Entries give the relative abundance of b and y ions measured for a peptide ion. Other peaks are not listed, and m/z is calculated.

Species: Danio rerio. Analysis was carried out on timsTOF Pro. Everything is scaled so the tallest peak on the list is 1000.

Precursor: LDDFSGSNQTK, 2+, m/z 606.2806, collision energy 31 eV
229.118 <72> b2+ / 248.160 <146> y2+ / 344.145 <165> b3+ / 376.219 <156> y3+ / 490.262 <65> y4+ / 491.214 <93> b4+ / 577.294 <28> y5+ / 578.246 <106> b5+ / 634.315 <505> y6+ / 721.348 <1000> y7+
722.299 <122> b7+ / 868.416 <249> y8+ / 964.401 <37> b9+ / 983.443 <464> y9+ / 1065.448 <62> b10+ / 1098.470 <137> y10+

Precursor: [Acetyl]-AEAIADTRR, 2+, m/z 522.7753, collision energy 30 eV
243.098 <333> b2+ / 314.135 <1000> b3+ / 427.219 <620> b4+ / 432.268 <535> y3+ / 498.256 <155> b5+ / 547.295 <178> y4+ / 613.283 <465> b6+ / 618.332 <426> y5+ / 731.416 <372> y6+ / 802.453 <295> y7+
870.432 <194> b8+ / 931.496 <163> y8+

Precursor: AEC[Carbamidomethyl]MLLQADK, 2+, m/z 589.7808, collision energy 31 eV
262.140 <299> y2+ / 333.177 <258> y3+ / 361.118 <452> b3+ / 461.235 <713> y4+ / 492.158 <137> b4+ / 574.320 <1000> y5+ / 605.242 <201> b5+ / 687.404 <529> y6+ / 718.326 <108> b6+ / 818.444 <217> y7+
917.422 <29> b8+ / 978.475 <373> y8+ / 1107.517 <35> y9+

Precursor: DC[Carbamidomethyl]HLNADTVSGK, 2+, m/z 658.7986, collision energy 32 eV
291.166 <1000> y3+ / 390.235 <86> y4+ / 413.124 <695> b3+ / 491.282 <107> y5+ / 526.208 <245> b4+ / 606.309 <275> y6+ / 640.251 <206> b5+ / 677.346 <305> y7+ / 711.288 <185> b6+ / 791.389 <245> y8+
826.315 <82> b7+ / 904.473 <210> y9+ / 927.362 <223> b8+ / 1026.431 <47> b9+ / 1041.532 <133> y10+ / 1113.463 <253> b10+

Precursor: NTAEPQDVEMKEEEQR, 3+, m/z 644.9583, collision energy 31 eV
216.098 <394> b2+ / 287.135 <651> b3+ / 303.178 <530> y2+ / 409.704 <651> y6++ / 416.178 <348> b4+ / 539.745 <333> y8++ / 561.263 <545> y4+ / 589.280 <136> y9++ / 646.793 <318> y10++ / 690.305 <424> y5+
710.822 <424> y11++ / 759.349 <1000> y12++ / 815.849 <167> b14++ / 818.400 <470> y6+ / 823.870 <606> y13++ / 859.388 <667> y14++ / 949.441 <136> y7+ / 1078.483 <303> y8+ / 1177.552 <379> y9+

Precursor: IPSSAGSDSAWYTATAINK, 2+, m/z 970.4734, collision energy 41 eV
261.156 <185> y2+ / 374.240 <611> y3+ / 445.277 <204> y4+ / 456.245 <426> b5+ / 546.325 <167> y5+ / 600.299 <1000> b7+ / 617.362 <185> y6+ / 715.326 <796> b8+ / 718.409 <889> y7+ / 873.395 <407> b10+
881.473 <741> y8+ / 1059.474 <759> b11+ / 1067.552 <481> y9+ / 1225.621 <871> y11+ / 1566.707 <463> b16+

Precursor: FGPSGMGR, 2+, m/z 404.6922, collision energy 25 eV
232.140 <152> y2+ / 363.181 <215> y3+ / 389.182 <78> b4+ / 420.202 <363> y4+ / 507.234 <1000> y5+ / 604.287 <152> y6+ / 661.309 <319> y7+

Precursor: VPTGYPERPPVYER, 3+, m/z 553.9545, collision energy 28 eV
298.176 <167> b3+ / 304.162 <456> y2+ / 355.198 <597> b4+ / 380.703 <219> y6++ / 450.732 <482> b8++ / 458.754 <491> y7++ / 518.261 <368> b5+ / 547.785 <184> b10++ / 571.801 <570> y9++ / 653.333 <395> y10++
663.346 <193> y5+ / 681.844 <1000> y11++ / 732.367 <798> y12++ / 744.356 <324> b7+ / 760.399 <193> y6+ / 780.894 <368> y13++

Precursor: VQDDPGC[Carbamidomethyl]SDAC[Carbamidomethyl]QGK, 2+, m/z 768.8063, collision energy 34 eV
228.134 <425> b2+ / 332.193 <667> y3+ / 343.161 <425> b3+ / 458.188 <1000> b4+ / 492.223 <287> y4+ / 555.241 <425> b5+ / 563.261 <540> y5+ / 612.262 <391> b6+ / 678.288 <195> y6+ / 765.320 <310> y7+
772.293 <253> b7+ / 859.325 <483> b8+ / 925.350 <356> y8+ / 974.352 <230> b9+ / 982.372 <333> y9+ / 1045.389 <126> b10+ / 1079.424 <230> y10+ / 1194.451 <345> y11+ / 1333.478 <310> b12+

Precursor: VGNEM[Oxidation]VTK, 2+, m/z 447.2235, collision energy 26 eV
248.160 <737> y2+ / 271.140 <646> b3+ / 347.229 <818> y3+ / 400.183 <91> b4+ / 494.264 <828> y4+ / 547.218 <354> b5+ / 623.307 <455> y5+ / 737.350 <212> y6+ / 794.371 <1000> y7+